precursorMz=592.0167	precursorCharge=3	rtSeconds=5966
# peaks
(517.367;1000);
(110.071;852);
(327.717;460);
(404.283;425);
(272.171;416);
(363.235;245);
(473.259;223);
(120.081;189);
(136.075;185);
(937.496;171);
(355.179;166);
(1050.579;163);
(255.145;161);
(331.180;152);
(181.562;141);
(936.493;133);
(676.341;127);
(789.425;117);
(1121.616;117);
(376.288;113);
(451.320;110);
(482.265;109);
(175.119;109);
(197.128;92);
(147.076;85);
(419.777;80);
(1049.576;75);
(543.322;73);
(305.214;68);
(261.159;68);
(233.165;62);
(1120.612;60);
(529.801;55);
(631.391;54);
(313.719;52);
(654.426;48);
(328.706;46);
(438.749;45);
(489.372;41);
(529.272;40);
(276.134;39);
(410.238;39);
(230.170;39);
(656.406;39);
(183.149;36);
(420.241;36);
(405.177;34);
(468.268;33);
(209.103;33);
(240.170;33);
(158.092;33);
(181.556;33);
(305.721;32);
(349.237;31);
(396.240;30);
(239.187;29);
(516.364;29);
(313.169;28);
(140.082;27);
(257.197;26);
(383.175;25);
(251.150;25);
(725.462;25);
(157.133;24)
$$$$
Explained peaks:
110.07	H immonium
120.08	F immonium
158.09	y1-17
175.12	y1
209.10	internal HA
233.17	internal LF-28
251.15	internal LH
255.15	y2-17
261.16	internal LF
272.17	y2
276.13	internal FQ
305.21	intact tag
327.72	b3(2+)
363.24	b4(2+)
376.29	a1
404.28	b1
405.18	internal FQE
419.78	b5(2+)
489.37	a2
517.37	b2
529.27	y4
654.43	b3
676.34	y5
725.46	b4
789.43	y6
936.49	y7
1049.58	y8
1120.61	y9
Sequence: (+304.21)-VLHALFLFQEPR [very strong]
Modified residues: a TMTpro tag on the N-terminus
Monoisotopic mass: 1773.0262 Da
Mass error: +1.2 ppm
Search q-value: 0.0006
Protein match: Protein TASOR (TASOR, Q9UK61)
Taxon: Homo sapiens
Neutral mass: 1773.028 Da
Residues whose order the peaks leave open: Q9-E10

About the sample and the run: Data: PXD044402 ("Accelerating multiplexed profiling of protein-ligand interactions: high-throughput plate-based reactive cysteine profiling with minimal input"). Species of origin: Homo sapiens. Cleaved with trypsin. The measurements used Orbitrap Eclipse as the mass spectrometer and HCD for fragmentation.